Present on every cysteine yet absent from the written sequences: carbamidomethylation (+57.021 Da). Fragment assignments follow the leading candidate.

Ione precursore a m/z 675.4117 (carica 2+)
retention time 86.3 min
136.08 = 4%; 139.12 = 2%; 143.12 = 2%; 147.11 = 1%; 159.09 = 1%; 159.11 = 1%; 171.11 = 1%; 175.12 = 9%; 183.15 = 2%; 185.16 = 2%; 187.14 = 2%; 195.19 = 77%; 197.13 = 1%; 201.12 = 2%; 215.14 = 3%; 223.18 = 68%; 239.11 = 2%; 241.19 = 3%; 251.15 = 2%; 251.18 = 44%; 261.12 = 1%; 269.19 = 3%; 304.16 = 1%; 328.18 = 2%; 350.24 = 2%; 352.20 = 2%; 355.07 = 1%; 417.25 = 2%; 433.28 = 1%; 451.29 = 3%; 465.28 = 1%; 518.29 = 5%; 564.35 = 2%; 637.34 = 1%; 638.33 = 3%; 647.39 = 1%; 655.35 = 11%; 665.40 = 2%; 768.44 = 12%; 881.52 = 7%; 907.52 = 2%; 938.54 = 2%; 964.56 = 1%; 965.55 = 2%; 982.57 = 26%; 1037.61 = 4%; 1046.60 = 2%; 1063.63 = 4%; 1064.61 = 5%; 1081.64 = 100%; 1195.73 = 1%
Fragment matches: 175.12 -> y1; 304.16 -> y2; 417.25 -> y3; 518.29 -> y4; 655.35 -> y5; 328.18 -> y5++; 768.44 -> y6; 881.52 -> y7; 982.57 -> y8; 1081.64 -> y9; 269.19 -> b2; 637.34 -> y5-H2O; 638.33 -> y5-NH3; 964.56 -> y8-H2O; 1063.63 -> y9-H2O; 1064.61 -> y9-NH3; 251.18 -> b2-H2O; 350.24 -> b3-H2O; 451.29 -> b4-H2O; 241.19 -> a2; 187.14 -> int. TL-CO; 197.13 -> int. TL-H2O; 201.12 -> int. VT; 215.14 -> int. TL; 239.11 -> int. HT; 251.15 -> int. LH; 352.20 -> int. LHT; 465.28 -> int. TLLH
Call: (ac)-ILVTLLHTLER
Assignment confidence: 0.99
Mass error: +0.7 ppm
Matched intensity: 59%
Bond coverage: 9 of 10
Protein match: Acetyl-CoA acetyltransferase, cytosolic (ACAT2, Q9BWD1)
Organism: Homo sapiens
Observed mass: 1348.809 Da

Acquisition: Source organism: Homo sapiens. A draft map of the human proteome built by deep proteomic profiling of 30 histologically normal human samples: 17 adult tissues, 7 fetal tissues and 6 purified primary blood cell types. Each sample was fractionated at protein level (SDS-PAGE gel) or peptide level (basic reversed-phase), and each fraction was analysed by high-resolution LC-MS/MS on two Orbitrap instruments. The sample: clinical group: histologically normal; time: fetal; material: ovary; extract: SDS-PAGE gel protein fractionation; method: gel fractionation, LTQ Orbitrap Velos; fraction: 17. Proteolytic enzyme: trypsin. Fragmentation was carried out by HCD.